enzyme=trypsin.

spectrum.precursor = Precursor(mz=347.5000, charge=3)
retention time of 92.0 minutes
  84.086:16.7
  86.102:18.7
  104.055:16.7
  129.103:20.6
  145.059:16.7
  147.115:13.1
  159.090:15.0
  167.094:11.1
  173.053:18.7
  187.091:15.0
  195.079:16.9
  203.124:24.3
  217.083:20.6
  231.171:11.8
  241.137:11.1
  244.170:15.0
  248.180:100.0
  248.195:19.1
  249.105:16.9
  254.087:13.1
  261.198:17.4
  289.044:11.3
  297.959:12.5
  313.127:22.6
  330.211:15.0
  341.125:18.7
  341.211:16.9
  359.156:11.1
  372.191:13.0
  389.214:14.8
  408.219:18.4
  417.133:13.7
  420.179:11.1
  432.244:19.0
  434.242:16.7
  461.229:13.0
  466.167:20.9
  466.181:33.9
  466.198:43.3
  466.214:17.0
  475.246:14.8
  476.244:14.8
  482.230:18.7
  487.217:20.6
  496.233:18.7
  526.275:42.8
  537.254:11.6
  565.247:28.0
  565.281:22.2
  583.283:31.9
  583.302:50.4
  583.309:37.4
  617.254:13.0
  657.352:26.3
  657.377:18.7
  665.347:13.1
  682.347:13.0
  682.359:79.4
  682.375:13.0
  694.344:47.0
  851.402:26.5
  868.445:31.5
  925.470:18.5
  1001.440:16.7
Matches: {"DGWVGHNQK": "almost certain, 99%"}
Mods: none
Formula: C45H65N15O14
Monoisotopic mass: 1039.4835 Da
Error: -5.2 ppm
Explained intensity: 28%
Observed mass: 1039.478 Da
Residues the ladder does not order: N7-Q8
Annotated peaks:
m/z 129.103: y1-H2O+
m/z 145.059: a2+
m/z 147.115: y1+
m/z 159.090: imm W
m/z 173.053: b2+
m/z 341.125: b3-H2O+
m/z 372.191: y3-NH3+
m/z 389.214: y3+
m/z 526.275: y4+
m/z 583.302: y5+
m/z 665.347: y6-NH3+
m/z 682.359: y6+
m/z 851.402: y7-NH3+
m/z 868.445: y7+
m/z 925.470: y8+